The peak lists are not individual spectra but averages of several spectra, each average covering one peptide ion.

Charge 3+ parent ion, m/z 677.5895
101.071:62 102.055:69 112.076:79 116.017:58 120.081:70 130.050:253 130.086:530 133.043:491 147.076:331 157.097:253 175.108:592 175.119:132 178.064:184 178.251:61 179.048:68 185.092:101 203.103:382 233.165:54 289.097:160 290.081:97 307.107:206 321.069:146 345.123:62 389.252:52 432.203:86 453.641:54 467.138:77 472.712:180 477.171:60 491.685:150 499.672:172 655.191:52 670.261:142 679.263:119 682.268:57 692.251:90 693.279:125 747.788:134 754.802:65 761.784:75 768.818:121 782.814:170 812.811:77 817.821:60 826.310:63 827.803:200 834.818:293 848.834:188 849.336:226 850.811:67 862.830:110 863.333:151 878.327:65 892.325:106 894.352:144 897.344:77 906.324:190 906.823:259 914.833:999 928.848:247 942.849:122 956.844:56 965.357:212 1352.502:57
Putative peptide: TTC(+57.02)C(+57.02)RPSC(+57.02)C(+57.02)RPQC(+57.02)C(+57.02)Q
P(correct): 99%
Mods: carbamidomethylation on C3, carbamidomethylation on C4, carbamidomethylation on C8, carbamidomethylation on C9, carbamidomethylation on C13 and carbamidomethylation on C14
Backbone bonds with an ion: 9 of 14
Species: Homo sapiens
Matched peaks: 101.071 (immonium Q), 130.050 (y1-NH3), 133.043 (immonium C(cam)), 147.076 (y1), 175.108 (a2), 185.092 (b2-H2O), 203.103 (b2), 289.097 (y2-H2O), 290.081 (y2-NH3), 307.107 (y2), 321.069 (int C(+57.02)C(+57.02)), 345.123 (b3-H2O), 467.138 (y3), 477.171 (int C(+57.02)C(+57.02)R), 670.261 (b10^2+), 679.263 (b5), 692.251 (y5), 754.802 (y11^2+), 782.814 (b12^2+), 826.310 (y12-NH3^2+), 834.818 (y12^2+), 862.830 (b13^2+), 863.333 (b13^2+ iso1), 906.324 (y13-NH3^2+), 906.823 (y13-NH3^2+ iso1), 914.833 (y13^2+), 942.849 (b14^2+), 956.844 (y14-NH3^2+), 965.357 (y14^2+), 1352.502 (y10)

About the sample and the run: Species: Homo sapiens. Frag. method: HCD.